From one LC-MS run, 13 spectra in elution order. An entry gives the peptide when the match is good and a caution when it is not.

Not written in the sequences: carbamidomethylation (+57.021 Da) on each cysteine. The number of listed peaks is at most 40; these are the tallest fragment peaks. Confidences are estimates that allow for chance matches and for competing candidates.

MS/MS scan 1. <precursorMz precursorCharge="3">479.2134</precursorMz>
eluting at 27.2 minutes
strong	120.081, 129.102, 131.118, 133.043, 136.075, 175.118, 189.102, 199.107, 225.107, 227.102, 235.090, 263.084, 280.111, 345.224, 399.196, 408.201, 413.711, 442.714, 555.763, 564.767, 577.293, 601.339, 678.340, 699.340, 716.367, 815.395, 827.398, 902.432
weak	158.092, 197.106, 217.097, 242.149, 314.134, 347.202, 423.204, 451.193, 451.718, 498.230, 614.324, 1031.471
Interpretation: CFPESHTTEATR
Match probability: 99%
Modifications: only the fixed ones
Formula: C59H90N18O22S
Calculated monoisotopic mass: 1434.6198 Da
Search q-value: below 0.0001
Source protein: Bleomycin hydrolase (Blmh, Q8R016)
Organism: Mus musculus
What each peak is: 120.081 immonium F; 133.043 a1; 158.092 y1-17; 175.118 y1; 199.107 internal PE-28; 227.102 internal PE; 280.111 a2; 314.134 internal PES; 347.202 y3; 399.196 y7-18^2+; 408.201 y7^2+; 442.714 y8-18^2+; 451.193 internal PESH; 451.718 y8^2+; 555.763 y10-18^2+; 564.767 y10^2+; 577.293 y5; 678.340 y6; 815.395 y7; 902.432 y8; 1031.471 y9

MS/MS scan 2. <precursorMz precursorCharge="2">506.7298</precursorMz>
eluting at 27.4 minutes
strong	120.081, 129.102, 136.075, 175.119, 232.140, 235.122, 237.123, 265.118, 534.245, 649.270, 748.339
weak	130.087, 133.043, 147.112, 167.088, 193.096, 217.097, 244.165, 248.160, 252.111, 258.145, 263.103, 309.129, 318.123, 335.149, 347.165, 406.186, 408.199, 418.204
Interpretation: TYVDQACR
Match probability: 99%
Modifications: only the fixed ones
Formula: C41H65N13O15S
Calculated monoisotopic mass: 1011.4444 Da
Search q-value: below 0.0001
What each peak is: 133.043 immonium C(cam); 136.075 immonium Y; 175.119 y1; 237.123 a2; 265.118 b2; 318.123 y2-17; 335.149 y2; 406.186 y3; 534.245 y4; 649.270 y5; 748.339 y6

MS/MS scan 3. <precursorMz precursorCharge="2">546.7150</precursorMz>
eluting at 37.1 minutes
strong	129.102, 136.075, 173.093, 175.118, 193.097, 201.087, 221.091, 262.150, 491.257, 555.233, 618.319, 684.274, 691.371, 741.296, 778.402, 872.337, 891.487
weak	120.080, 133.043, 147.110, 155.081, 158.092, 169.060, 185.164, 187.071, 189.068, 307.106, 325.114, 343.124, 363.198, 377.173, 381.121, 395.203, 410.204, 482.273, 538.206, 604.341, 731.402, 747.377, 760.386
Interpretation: GYMGECGYR
Match probability: 99%
Modifications: only the fixed ones
Formula: C45H65N13O15S2
Calculated monoisotopic mass: 1091.4165 Da
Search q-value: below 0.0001
Source protein: Alanine aminotransferase 2 (Gpt2, Q8BGT5)
Organism: Mus musculus
What each peak is: 133.043 immonium C(cam); 136.075 immonium Y; 158.092 y1-17; 169.060 internal GE-18; 175.118 y1; 187.071 internal GE; 189.068 internal MG; 193.097 a2; 221.091 b2; 381.121 internal CGY; 395.203 y3; 555.233 y4; 684.274 y5; 741.296 y6; 872.337 y7
Likely interfering peptide: AELSSLQTSR, charge 2, m/z 546.29; its peaks: 201.087 b2; 262.150 y2; 363.198 y3; 491.257 y4; 604.341 y5; 691.371 y6; 778.402 y7; 891.487 y8

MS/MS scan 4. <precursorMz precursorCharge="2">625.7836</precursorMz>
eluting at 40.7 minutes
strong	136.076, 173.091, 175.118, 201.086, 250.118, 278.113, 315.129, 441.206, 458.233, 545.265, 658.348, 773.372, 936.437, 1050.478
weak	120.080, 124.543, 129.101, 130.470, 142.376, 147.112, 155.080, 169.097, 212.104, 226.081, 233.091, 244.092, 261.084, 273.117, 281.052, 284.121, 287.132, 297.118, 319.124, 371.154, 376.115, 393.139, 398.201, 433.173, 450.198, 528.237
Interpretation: AENYDISPADR
Match probability: 99%
Modifications: none
Formula: C52H79N15O21
Calculated monoisotopic mass: 1249.5575 Da
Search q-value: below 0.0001
Source protein: Ubiquitin-like modifier-activating enzyme 1 (Uba1, Q02053)
Organism: Mus musculus
What each peak is: 136.076 immonium Y; 169.097 internal PA; 173.091 a2; 175.118 y1; 201.086 b2; 226.081 internal EN-18; 244.092 internal EN; 250.118 internal NY-28; 273.117 y2-17; 278.113 internal NY; 284.121 internal PAD; 287.132 a3; 297.118 b3-18; 315.129 b3; 371.154 internal SPAD; 393.139 internal NYD; 441.206 y4-17; 458.233 y4; 528.237 y5-17; 545.265 y5; 658.348 y6; 773.372 y7; 936.437 y8; 1050.478 y9

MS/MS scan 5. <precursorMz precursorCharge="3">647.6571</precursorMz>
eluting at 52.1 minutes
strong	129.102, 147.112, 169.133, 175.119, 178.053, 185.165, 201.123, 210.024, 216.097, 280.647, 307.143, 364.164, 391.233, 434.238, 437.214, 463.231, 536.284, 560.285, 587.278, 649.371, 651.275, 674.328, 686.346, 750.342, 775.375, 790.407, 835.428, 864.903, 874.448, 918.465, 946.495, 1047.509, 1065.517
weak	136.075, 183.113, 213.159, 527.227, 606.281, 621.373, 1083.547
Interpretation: VLNELECHGVALSEQSR
Match probability: 90%
Modifications: only the fixed ones
Formula: C80H133N25O29S
Calculated monoisotopic mass: 1939.9422 Da
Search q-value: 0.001
Source protein: F-BAR and double SH3 domains protein 2 (Fchsd2, Q3USJ8)
Organism: Mus musculus
What each peak is: 175.119 y1; 185.165 a2; 213.159 b2; 606.281 y5; 790.407 y7; 864.903 y15^2+; 946.495 y9; 1083.547 y10

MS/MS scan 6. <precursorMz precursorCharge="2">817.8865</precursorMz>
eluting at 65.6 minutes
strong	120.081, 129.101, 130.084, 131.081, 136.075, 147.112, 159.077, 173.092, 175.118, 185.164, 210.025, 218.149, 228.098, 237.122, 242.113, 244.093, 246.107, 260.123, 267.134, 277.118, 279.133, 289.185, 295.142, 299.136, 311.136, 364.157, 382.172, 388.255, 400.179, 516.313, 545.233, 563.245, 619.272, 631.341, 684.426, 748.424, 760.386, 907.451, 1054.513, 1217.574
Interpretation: SASATYFFEDQVAAK
Match probability: 99%
Modifications: none
Formula: C74H107N17O25
Calculated monoisotopic mass: 1633.7624 Da
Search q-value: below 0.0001
Source protein: Platelet-activating factor acetylhydrolase (Pla2g7, Q60963)
Organism: Mus musculus
What each peak is: 120.081 immonium F; 129.101 y1-18; 130.084 y1-17; 131.081 a2; 136.075 immonium Y; 147.112 y1; 159.077 b2; 173.092 internal AT; 218.149 y2; 228.098 b3-18; 242.113 internal SAT-18; 244.093 internal DQ; 246.107 b3; 260.123 internal SAT; 277.118 internal FE; 289.185 y3; 295.142 internal FF; 299.136 b4-18; 311.136 internal YF; 388.255 y4; 400.179 b5-18; 516.313 y5; 563.245 b6-18; 631.341 y6; 760.386 y7; 907.451 y8; 1054.513 y9; 1217.574 y10

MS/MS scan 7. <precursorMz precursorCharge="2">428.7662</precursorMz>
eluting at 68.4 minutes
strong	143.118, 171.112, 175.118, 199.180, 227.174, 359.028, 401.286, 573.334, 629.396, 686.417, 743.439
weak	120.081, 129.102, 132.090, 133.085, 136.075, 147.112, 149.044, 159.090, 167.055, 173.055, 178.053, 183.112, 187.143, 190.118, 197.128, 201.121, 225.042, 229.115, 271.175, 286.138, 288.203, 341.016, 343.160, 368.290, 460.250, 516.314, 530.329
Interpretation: IGIGDIIR
Match probability: 99%
Modifications: none
Formula: C38H69N11O11
Calculated monoisotopic mass: 855.5178 Da
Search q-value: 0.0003
Source protein: CST complex subunit STN1 (Stn1, Q8K2X3)
Organism: Mus musculus
What each peak is: 143.118 a2; 171.112 b2; 173.055 internal GD; 175.118 y1; 199.180 internal II-28; 201.121 internal DI-28; 227.174 internal II; 229.115 internal DI; 271.175 y2-17; 286.138 internal IGD; 288.203 y2; 343.160 internal GIGD; 401.286 y3; 516.314 y4; 573.334 y5; 686.417 y6; 743.439 y7

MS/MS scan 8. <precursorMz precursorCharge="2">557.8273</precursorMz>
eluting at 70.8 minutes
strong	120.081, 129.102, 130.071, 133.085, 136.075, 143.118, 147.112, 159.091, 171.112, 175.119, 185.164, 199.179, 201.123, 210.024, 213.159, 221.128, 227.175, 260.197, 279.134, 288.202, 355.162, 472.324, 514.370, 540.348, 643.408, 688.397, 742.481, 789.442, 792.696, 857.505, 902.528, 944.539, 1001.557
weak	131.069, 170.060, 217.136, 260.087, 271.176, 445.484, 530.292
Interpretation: LGSDVELLLR
Match probability: 99%
Modifications: none
Formula: C49H87N13O16
Calculated monoisotopic mass: 1113.6394 Da
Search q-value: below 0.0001
Source protein: Complex III assembly factor LYRM7 (Lyrm7, Q9DA03)
Organism: Mus musculus
What each peak is: 143.118 a2; 171.112 b2; 175.119 y1; 199.179 internal LL-28; 227.175 internal LL; 260.087 internal GSD; 271.176 y2-17; 288.202 y2; 355.162 b4-18; 514.370 y4; 643.408 y5; 742.481 y6; 857.505 y7; 944.539 y8; 1001.557 y9

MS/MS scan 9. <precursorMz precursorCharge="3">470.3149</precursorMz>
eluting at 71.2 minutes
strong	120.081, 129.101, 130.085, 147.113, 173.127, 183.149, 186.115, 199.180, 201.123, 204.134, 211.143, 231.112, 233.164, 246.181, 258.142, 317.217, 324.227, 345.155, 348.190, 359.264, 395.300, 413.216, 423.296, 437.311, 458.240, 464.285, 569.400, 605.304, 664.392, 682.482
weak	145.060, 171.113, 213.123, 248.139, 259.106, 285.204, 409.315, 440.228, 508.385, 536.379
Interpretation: ILILQKLNNLVK
Match probability: 90%
Modifications: none
Formula: C66H121N17O16
Calculated monoisotopic mass: 1407.9177 Da
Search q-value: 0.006
Source protein: Poly(A) polymerase beta (Papolb, Q9WVP6)
Organism: Mus musculus
What each peak is: 129.101 y1-18; 130.085 y1-17; 147.113 y1; 199.180 a2; 246.181 y2; 359.264 y3

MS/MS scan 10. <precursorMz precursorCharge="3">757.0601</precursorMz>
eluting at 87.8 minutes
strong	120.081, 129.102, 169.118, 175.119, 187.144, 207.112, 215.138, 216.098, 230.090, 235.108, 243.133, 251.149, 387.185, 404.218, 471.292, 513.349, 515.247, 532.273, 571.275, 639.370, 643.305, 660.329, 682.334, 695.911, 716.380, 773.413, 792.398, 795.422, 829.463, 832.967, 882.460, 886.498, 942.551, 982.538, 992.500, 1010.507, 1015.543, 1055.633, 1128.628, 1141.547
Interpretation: LHAVCTLSQMLEILQQQEK
Match probability: 99%
Modifications: only the fixed ones
Formula: C97H165N27O31S2
Calculated monoisotopic mass: 2268.1606 Da
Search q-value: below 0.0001
Source protein: Uridine 5'-monophosphate synthase (Umps, P13439)
Organism: Mus musculus
What each peak is: 129.102 y1-18; 187.144 internal TL-28; 215.138 internal TL; 216.098 internal SQ; 243.133 internal LE; 251.149 b2; 387.185 y3-17; 404.218 y3; 515.247 y4-17; 532.273 y4; 571.275 b10^2+; 643.305 y5-17; 660.329 y5; 682.334 b6; 773.413 y6; 795.422 b7; 882.460 b8; 886.498 y7; 992.500 b9-18; 1010.507 b9; 1015.543 y8; 1128.628 y9; 1141.547 b10

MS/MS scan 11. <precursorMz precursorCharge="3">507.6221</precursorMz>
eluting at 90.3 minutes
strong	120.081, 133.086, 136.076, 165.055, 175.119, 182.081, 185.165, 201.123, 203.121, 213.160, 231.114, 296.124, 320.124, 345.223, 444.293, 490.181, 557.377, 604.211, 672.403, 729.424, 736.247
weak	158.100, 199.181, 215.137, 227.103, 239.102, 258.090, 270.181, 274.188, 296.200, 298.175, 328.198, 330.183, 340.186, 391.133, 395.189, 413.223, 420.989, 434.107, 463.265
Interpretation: MVVTLTFGDIVAVR
Match probability: 99%
Modifications: none
Formula: C69H117N17O19S
Calculated monoisotopic mass: 1519.8432 Da
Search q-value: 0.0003
Source protein: Fatty acid-binding protein, brain (Fabp7, P51880)
Organism: Mus musculus
What each peak is: 120.081 immonium F; 175.119 y1; 185.165 internal IV-28; 201.123 internal VT; 203.121 a2; 213.160 internal IV; 215.137 internal TL; 231.114 b2; 270.181 internal VAV; 274.188 y2; 320.124 internal FGD; 328.198 y3-17; 330.183 b3; 345.223 y3; 413.223 b4-18; 444.293 y4; 557.377 y5; 672.403 y6; 729.424 y7

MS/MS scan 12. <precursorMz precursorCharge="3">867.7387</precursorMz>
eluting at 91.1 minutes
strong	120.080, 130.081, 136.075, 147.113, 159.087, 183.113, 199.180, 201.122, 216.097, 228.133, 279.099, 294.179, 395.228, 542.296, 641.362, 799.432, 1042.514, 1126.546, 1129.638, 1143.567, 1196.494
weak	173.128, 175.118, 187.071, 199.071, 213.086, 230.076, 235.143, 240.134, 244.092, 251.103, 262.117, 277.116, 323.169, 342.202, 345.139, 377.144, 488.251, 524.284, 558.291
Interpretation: LIDNFEGEYDYVTNEGTVFTFK
Match probability: 90%
Modifications: none
Formula: C120H169N25O40
Calculated monoisotopic mass: 2600.1959 Da
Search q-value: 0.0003
Source protein: Prolyl endopeptidase (Prep, Q9QUR6)
Organism: Mus musculus
What each peak is: 120.080 immonium F; 136.075 immonium Y; 147.113 y1; 173.128 internal VT-28; 183.113 internal VT-18; 187.071 internal EG; 199.180 a2; 201.122 internal VT; 216.097 internal TN; 230.076 internal DN; 244.092 internal NE; 251.103 internal YD-28; 262.117 internal NF; 277.116 internal FE; 279.099 internal YD; 294.179 y2; 342.202 b3; 345.139 internal TNE; 377.144 internal DNF; 395.228 y3; 524.284 y4-18; 542.296 y4; 641.362 y5; 799.432 y7; 1042.514 y9; 1126.546 y10-17; 1143.567 y10; 1196.494 b10

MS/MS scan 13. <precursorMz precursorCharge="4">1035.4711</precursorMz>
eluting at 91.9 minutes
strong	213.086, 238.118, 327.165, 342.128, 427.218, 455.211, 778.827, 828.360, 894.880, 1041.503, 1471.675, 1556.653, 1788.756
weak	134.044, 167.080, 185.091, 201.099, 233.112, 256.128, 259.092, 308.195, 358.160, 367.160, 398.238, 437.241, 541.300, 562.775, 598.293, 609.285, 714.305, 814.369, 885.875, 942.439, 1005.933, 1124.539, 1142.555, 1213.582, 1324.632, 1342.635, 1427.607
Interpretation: LGLGIDEDEVTAEEPSAAVPDEIPPLEGDEDASRMEEVD
Match probability: 60%
What each peak is: 134.044 y1; 167.080 internal PS-18; 185.091 internal PS; 213.086 internal PD; 233.112 y2; 238.118 internal PSA-18; 256.128 internal PSA; 259.092 internal EE; 308.195 internal IPP; 327.165 internal PSAA; 342.128 internal PDE; 358.160 internal IDE; 437.241 internal EIPP; 455.211 internal PDEI; 609.285 internal PPLEGD; 885.875 y16-18^2+; 894.880 y16^2+; 942.439 b9; 1041.503 b10; 1124.539 b11-18; 1142.555 b11; 1213.582 b12; 1324.632 b13-18; 1342.635 b13; 1471.675 b14; 1788.756 y16

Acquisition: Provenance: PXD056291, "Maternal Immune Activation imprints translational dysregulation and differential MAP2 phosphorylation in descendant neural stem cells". The sample was taken from Mus musculus. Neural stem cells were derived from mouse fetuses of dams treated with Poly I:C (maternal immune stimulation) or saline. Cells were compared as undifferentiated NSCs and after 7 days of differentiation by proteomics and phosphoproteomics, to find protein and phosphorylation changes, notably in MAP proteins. Urea lysis, DTT/IAM, trypsin bead digestion, desalting and TiO2 phosphopeptide enrichment on AssayMAP Bravo; nanoLC (90 min gradient) on Q Exactive Plus, data-dependent HCD. Sample conditions: material: neural stem cell line from fetal forebrain. Protease used: trypsin.